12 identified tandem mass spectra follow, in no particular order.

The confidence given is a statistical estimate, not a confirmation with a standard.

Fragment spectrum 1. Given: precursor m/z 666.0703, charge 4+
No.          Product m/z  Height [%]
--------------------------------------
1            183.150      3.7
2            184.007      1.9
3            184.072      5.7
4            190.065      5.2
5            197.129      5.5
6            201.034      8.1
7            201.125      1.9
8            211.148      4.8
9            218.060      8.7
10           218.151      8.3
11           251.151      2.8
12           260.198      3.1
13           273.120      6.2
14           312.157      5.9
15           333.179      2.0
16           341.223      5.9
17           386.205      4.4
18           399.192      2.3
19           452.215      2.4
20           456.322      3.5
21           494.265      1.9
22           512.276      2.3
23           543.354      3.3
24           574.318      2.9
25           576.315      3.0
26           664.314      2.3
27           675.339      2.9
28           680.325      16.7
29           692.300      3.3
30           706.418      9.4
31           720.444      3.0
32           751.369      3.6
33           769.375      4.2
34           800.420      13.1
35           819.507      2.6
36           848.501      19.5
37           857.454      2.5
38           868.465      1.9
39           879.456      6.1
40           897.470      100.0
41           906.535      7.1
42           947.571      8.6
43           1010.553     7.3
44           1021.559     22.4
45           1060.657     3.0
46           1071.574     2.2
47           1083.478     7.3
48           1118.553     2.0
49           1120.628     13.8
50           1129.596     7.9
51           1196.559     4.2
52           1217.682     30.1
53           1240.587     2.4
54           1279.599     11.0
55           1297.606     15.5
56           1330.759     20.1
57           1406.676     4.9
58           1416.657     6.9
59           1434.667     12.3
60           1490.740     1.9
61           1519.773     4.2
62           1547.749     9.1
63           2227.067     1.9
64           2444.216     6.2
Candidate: GC(cam)GPEGDHVYLDLTHLPPEQLDAK (prob. 0.90)
Interpreted peaks: y8 at 897.470; internal PPEQLD at 680.325; y7 at 800.420; b2 at 218.060; y2 at 218.151; y10-H2O at 1129.596; y9 at 1010.553; y22 at 2444.216; y8-H2O at 879.456; a2 at 190.065; y5 at 574.318; internal PPEQ at 452.215; y3 at 333.179; y2-NH3 at 201.125

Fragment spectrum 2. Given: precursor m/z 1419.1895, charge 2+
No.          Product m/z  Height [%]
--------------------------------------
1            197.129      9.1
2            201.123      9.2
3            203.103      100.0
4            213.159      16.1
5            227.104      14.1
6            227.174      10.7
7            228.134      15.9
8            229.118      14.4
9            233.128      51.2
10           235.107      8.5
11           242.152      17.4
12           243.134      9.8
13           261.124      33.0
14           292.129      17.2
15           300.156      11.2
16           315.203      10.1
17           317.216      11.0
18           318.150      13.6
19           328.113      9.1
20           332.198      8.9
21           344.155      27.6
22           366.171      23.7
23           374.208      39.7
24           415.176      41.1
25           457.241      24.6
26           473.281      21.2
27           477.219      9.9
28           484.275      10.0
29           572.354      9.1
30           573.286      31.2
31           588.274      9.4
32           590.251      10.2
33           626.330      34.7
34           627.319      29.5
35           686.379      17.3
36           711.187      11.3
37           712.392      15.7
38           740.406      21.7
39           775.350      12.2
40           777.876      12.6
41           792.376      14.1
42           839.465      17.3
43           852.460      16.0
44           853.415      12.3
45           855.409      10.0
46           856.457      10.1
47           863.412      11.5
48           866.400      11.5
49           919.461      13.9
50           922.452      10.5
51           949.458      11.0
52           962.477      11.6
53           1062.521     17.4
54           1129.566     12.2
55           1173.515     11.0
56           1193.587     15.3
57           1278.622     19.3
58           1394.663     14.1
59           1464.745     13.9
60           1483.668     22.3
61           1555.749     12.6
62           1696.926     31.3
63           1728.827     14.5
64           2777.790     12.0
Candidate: TNQIMGFAFC(cam)EALALIGIVMGYAYPS (prob. 0.90)
Interpreted peaks: y2 at 203.103; b3 at 344.155; b4 at 457.241; y3 at 366.171; b13 at 1483.668; internal GYA at 292.129; b7 at 792.376; b7-NH3 at 775.350; b8 at 863.412; b5 at 588.274

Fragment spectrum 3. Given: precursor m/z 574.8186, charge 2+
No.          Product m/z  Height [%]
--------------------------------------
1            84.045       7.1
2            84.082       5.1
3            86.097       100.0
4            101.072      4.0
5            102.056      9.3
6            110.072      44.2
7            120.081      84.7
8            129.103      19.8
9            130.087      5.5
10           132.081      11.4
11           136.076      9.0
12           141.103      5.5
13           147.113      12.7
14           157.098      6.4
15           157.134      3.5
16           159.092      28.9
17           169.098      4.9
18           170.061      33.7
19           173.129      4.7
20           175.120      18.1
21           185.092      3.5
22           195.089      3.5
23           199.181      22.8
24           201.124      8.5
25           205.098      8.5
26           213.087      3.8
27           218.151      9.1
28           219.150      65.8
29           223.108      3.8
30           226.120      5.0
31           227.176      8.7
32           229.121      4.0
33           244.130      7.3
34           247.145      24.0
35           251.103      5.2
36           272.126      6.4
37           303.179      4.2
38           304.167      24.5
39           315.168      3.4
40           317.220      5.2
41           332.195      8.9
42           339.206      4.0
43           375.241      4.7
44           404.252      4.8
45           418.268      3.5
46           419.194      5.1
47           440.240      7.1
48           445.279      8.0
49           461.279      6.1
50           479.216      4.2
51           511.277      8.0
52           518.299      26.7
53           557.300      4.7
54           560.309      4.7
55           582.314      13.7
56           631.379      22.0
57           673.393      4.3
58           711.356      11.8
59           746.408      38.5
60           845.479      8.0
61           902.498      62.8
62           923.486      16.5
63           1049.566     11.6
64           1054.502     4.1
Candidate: VFGVDIGGSGIK (prob. 0.99)
Interpreted peaks: imm. L/I at 86.097; imm. F at 120.081; a2 at 219.150; y10 at 902.498; y8 at 746.408; y6 at 518.299; b3 at 304.167; b2 at 247.145; y7 at 631.379; y1-H2O at 129.103; y1 at 147.113; y11 at 1049.566; internal FG at 205.098; internal DI-CO at 201.124; y9 at 845.479; internal GV at 157.098; internal GVD at 272.126; y1-NH3 at 130.087; y3 at 317.220; internal FGVD at 419.194; imm. K-NH3 at 84.082; y4 at 404.252; internal DI at 229.121; internal IGGS at 315.168

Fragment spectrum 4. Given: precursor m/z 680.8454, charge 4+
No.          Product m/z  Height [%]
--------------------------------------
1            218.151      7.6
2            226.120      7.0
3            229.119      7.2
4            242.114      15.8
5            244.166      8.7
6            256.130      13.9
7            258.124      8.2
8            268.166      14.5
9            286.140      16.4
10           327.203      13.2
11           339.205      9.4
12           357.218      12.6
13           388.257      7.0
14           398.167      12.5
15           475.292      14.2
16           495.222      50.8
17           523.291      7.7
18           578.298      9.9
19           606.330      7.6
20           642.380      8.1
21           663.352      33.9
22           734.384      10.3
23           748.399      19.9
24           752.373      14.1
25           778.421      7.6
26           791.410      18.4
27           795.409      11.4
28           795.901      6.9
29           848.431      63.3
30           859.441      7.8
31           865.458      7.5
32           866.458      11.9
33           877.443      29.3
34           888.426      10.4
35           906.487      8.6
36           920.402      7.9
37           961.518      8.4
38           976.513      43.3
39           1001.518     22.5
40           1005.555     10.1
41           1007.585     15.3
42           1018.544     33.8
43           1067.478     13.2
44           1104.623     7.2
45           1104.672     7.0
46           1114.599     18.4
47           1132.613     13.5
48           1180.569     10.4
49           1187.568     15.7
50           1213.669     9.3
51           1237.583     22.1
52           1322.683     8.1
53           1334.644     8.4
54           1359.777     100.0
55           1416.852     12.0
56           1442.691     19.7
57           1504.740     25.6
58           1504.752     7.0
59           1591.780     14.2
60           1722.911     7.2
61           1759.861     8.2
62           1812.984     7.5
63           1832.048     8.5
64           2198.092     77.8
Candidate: APSPGIPDAMDRPHFIGIGGAGMSGIAK (prob. 0.90)
Interpreted peaks: y22 at 2198.092; y10 at 848.431; y7 at 663.352; y12 at 1018.544; y12-NH3 at 1001.518; y16-NH3 2+ at 748.399; b14 at 1442.691; y9 at 791.410; y13-NH3 at 1114.599; internal SPG at 242.114; internal PGI at 268.166; y5 at 475.292; b3 at 256.130; y8 at 734.384; y11 at 961.518; b17 at 1759.861; b6 at 523.291; y6 at 606.330; y2 at 218.151; y4 at 388.257

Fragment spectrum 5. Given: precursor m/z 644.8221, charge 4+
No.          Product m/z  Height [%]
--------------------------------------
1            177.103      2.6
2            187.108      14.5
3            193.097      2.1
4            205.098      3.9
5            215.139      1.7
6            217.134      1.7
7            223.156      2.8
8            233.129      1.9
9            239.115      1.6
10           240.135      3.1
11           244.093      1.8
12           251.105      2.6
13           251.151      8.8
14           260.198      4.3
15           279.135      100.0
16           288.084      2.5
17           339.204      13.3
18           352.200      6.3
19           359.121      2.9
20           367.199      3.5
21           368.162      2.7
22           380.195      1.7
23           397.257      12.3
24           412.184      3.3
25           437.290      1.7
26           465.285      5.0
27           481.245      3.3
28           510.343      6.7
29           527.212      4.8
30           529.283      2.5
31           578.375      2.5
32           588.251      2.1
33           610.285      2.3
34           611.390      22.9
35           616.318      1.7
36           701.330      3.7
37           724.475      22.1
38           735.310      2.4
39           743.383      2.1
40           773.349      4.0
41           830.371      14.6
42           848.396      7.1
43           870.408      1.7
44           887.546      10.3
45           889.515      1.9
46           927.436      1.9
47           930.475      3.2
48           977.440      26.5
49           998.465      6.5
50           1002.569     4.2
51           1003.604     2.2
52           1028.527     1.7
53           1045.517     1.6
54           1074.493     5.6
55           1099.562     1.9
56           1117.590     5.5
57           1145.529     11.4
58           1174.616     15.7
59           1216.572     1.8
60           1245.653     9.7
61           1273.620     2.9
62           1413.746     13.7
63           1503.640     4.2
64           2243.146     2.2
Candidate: SVFGYETHLEPAAGDDYLTLHLK (prob. 0.99)
Interpreted peaks: y5 at 611.390; y6 at 724.475; y10 at 1174.616; b2 at 187.108; y13 at 1413.746; y3 at 397.257; b10-H2O at 1145.529; y7 at 887.546; y11 at 1245.653; y4 at 510.343; internal THL at 352.200; y9 at 1117.590; internal LTLH at 465.285; internal PAAGDD at 527.212; y2 at 260.198; y8 at 1002.569; internal ETHL at 481.245; internal PAAGD at 412.184; internal PAA at 240.135; internal AGDD at 359.121; internal FGY at 368.162; internal GDD at 288.084; internal AGD at 244.093; internal HLE at 380.195

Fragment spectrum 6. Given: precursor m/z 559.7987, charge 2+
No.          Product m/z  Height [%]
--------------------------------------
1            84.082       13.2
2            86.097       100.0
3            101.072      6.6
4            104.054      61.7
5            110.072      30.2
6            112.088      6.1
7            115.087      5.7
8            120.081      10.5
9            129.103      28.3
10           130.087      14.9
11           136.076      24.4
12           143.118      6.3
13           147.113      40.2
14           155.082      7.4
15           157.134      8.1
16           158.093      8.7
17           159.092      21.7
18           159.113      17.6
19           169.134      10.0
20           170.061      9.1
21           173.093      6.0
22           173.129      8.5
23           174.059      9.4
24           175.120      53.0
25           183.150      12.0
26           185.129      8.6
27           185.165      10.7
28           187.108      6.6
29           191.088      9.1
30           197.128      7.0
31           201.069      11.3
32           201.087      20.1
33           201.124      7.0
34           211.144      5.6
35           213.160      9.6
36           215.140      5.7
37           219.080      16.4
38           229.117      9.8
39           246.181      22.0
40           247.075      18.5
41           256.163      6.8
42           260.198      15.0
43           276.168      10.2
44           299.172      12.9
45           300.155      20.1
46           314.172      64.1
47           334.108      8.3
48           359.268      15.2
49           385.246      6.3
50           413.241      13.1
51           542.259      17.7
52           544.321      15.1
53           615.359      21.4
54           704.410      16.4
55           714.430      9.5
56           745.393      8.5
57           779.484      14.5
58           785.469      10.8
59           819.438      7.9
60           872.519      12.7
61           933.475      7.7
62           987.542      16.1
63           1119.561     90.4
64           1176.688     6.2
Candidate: MDSNINALIK (prob. 0.99)
Interpreted peaks: imm. L/I at 86.097; imm. M at 104.054; y1 at 147.113; y1-H2O at 129.103; b2 at 247.075; a2 at 219.080; y9 at 987.542; y2 at 260.198; y1-NH3 at 130.087; imm. K-NH3 at 84.082; internal INA at 299.172; y8 at 872.519; b3 at 334.108

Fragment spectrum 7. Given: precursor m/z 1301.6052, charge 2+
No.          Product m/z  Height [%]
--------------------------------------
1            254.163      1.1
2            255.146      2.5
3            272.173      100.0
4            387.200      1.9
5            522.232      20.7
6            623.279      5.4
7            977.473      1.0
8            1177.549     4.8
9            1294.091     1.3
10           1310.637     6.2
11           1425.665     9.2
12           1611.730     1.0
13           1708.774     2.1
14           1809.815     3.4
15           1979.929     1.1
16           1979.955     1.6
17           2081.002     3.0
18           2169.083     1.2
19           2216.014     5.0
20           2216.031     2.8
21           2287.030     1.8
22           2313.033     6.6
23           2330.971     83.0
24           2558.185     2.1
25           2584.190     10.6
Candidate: RSYDTPPPPLADDAEFSQIDDPR (prob. 0.90)
Interpreted peaks: y2 at 272.173; b4 at 522.232; b13 at 1425.665; b21-H2O at 2313.033; b12 at 1310.637; b5 at 623.279; b20 at 2216.014; y10 at 1177.549; y19 at 2081.002; y2-NH3 at 255.146; y3 at 387.200; y2-H2O at 254.163; y18 at 1979.929; y8 at 977.473

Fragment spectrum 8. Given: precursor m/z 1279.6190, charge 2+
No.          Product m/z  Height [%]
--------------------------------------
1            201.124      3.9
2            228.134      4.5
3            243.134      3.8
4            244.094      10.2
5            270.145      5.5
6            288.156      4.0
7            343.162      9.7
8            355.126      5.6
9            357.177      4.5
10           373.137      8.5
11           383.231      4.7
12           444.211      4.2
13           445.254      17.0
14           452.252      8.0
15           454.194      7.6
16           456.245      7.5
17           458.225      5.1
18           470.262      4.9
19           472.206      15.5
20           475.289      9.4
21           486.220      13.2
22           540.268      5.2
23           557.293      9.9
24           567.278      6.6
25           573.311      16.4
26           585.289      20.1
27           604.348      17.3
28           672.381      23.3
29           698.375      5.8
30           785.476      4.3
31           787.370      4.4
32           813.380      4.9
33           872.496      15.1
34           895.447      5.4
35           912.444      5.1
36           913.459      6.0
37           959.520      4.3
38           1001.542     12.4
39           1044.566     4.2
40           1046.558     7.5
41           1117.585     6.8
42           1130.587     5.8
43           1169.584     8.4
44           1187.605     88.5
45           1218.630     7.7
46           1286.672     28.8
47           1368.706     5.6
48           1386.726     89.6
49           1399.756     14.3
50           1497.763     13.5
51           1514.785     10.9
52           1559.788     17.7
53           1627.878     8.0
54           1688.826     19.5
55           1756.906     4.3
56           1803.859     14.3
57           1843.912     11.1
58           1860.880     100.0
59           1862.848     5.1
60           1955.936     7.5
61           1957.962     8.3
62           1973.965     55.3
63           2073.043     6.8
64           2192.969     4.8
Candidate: IEDGAVIGDEC(cam)LVGEESIVQGNVR (prob. 0.99)
Interpreted peaks: y17 at 1860.880; y11 at 1187.605; y18 at 1973.965; y12 at 1286.672; y6 at 672.381; b6 at 585.289; y15 at 1688.826; y14 at 1559.788; y4 at 445.254; y5 at 573.311; y8 at 872.496; y13 at 1399.756; y16 at 1803.859; b5 at 486.220; y9 at 1001.542; internal DGA at 244.094; a6 at 557.293; internal DGAV at 343.162; internal EDGA at 373.137; y11-H2O at 1169.584; y19 at 2073.043; b6-H2O at 567.278; y10 at 1130.587; b7 at 698.375; a5 at 458.225; internal VQ at 228.134; internal SI at 201.124; b2 at 243.134

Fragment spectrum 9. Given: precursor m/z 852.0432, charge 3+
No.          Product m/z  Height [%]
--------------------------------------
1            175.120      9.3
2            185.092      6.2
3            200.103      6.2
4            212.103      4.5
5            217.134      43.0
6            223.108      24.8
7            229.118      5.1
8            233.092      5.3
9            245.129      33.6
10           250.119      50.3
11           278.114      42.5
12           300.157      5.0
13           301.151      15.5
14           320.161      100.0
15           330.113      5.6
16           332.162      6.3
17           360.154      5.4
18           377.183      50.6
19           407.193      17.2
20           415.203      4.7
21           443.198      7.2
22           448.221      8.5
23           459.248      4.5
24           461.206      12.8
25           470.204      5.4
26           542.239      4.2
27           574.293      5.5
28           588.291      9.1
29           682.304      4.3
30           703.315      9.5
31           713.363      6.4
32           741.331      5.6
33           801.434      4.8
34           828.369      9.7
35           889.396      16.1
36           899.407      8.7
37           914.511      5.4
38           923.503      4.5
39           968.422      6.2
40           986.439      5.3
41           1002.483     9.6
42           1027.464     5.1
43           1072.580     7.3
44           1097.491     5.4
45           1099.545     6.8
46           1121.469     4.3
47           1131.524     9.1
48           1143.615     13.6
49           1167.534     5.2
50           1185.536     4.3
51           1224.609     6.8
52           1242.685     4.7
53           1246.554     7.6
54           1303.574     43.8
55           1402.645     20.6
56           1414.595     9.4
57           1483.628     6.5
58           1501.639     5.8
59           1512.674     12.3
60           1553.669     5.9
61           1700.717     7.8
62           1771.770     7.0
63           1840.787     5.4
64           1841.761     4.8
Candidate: NYVASEEEQAQSMSHVSAQASPFG (prob. 0.90)
Interpreted peaks: y3 at 320.161; b3 at 377.183; a2 at 250.119; b2 at 278.114; y2 at 223.108; y4 at 407.193; b4 at 448.221; internal SPF at 332.162; b3-NH3 at 360.154; b10 at 1121.469

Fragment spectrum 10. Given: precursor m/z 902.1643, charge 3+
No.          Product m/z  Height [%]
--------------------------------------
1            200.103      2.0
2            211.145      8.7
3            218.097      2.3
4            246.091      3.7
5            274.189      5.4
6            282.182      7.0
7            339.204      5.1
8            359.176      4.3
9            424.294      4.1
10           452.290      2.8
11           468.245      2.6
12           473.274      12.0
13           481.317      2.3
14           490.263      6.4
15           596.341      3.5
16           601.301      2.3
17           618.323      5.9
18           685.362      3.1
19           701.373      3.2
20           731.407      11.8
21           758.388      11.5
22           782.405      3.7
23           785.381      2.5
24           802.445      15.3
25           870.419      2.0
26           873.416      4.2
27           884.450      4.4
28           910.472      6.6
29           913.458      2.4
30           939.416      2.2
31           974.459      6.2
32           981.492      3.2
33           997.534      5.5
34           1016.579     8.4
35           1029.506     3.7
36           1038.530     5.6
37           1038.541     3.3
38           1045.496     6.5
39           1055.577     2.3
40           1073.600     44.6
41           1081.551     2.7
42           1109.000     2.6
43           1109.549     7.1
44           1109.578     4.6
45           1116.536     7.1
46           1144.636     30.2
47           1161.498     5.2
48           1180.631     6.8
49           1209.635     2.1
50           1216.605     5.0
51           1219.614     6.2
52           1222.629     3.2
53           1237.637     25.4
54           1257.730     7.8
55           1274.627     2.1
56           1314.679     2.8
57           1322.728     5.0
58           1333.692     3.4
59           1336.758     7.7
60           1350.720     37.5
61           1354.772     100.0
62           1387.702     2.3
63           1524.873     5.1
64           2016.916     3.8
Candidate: KPAALDWQQAAGLPLAGLTALQSLDR (prob. 0.99)
Interpreted peaks: y13 at 1354.772; y10 at 1073.600; b13 at 1350.720; y11 at 1144.636; b12 at 1237.637; y7 at 802.445; y6 at 731.407; internal LP at 211.145; y9 at 1016.579; y12 at 1257.730; y13-H2O at 1336.758; internal PLA at 282.182; y4 at 490.263; y5 at 618.323; internal AGLP at 339.204; y15 at 1524.873; a13 at 1322.728; b10 at 1109.578; b6 at 596.341; b13-NH3 at 1333.692; b9 at 1038.541; internal PLAGL at 452.290; internal PAALD at 468.245; b5 at 481.317; y5-NH3 at 601.301; a12 at 1209.635; internal QA at 200.103

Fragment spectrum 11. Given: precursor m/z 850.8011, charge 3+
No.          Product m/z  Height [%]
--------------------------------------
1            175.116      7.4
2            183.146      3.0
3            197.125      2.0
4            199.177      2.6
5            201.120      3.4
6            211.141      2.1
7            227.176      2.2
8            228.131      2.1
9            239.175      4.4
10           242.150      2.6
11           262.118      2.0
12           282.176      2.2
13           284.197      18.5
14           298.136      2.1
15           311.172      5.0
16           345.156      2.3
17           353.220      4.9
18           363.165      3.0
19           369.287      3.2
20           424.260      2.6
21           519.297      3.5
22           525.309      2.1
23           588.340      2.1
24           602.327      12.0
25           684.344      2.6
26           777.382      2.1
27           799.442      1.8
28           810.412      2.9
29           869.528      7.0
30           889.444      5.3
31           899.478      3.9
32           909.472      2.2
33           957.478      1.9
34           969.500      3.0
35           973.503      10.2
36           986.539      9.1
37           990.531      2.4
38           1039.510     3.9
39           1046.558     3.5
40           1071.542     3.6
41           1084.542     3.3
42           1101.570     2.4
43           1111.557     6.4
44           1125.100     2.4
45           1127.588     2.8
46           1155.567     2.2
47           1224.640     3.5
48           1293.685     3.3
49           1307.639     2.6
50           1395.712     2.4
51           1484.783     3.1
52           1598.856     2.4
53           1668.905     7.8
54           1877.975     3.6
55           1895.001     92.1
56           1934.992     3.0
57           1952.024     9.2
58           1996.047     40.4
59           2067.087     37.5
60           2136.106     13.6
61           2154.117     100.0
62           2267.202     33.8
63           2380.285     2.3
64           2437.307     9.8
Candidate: IGLLSATPEALAQLADRLDQVAER (prob. 0.99)
Interpreted peaks: y20 at 2154.117; y17 at 1895.001; y18 at 1996.047; y19 at 2067.087; y21 at 2267.202; b3 at 284.197; y20-H2O at 2136.106; y5 at 602.327; y23 at 2437.307; y8 at 986.539; y15 at 1668.905; y16 2+ at 899.478; y17-NH3 at 1877.975; y9-NH3 at 1084.542; y13 at 1484.783; internal QL at 242.150; y21-H2O 2+ at 1125.100; y9 at 1101.570; y22 at 2380.285; internal LL at 227.176; y10-NH3 at 1155.567; y14 2+ at 799.442

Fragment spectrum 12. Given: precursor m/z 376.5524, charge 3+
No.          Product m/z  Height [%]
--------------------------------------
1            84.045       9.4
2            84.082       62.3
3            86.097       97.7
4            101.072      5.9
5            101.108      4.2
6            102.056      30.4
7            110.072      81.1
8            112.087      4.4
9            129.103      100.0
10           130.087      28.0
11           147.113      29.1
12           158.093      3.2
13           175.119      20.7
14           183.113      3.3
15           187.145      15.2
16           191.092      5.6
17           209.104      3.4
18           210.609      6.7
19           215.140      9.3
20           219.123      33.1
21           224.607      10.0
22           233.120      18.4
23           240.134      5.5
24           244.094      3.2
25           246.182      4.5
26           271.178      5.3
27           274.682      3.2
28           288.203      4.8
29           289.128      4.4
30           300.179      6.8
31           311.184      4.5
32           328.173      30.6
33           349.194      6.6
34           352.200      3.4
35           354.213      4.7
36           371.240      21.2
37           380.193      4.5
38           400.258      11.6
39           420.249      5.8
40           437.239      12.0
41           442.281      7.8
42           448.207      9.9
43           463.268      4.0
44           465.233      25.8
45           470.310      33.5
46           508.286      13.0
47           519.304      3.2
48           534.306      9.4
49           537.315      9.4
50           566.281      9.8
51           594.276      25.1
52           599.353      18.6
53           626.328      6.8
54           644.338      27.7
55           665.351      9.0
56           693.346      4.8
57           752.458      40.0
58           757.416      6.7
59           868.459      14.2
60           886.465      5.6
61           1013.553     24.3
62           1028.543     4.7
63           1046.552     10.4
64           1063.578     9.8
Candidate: LKEIHSSSVK (prob. 0.99)
Interpreted peaks: y1-H2O at 129.103; imm. L/I at 86.097; imm. H at 110.072; imm. K-NH3 at 84.082; imm. E at 102.056; y1 at 147.113; y1-NH3 at 130.087; y6 at 644.338; y8-H2O at 868.459; internal KEIH at 508.286; imm. E-H2O at 84.045; y6-H2O at 626.328; y7 at 757.416; y4 at 420.249; y8 at 886.465; y2 at 246.182; internal EIH at 380.193; imm. K at 101.108

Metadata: Species: Streptomyces rimosus subsp. rimosus. The protein sample was treated with trypsin for digestion. Note that the instrument was Q Exactive HF. Peaks come from MaxQuant's processed lists, in which most multiply charged fragments are given as 1+.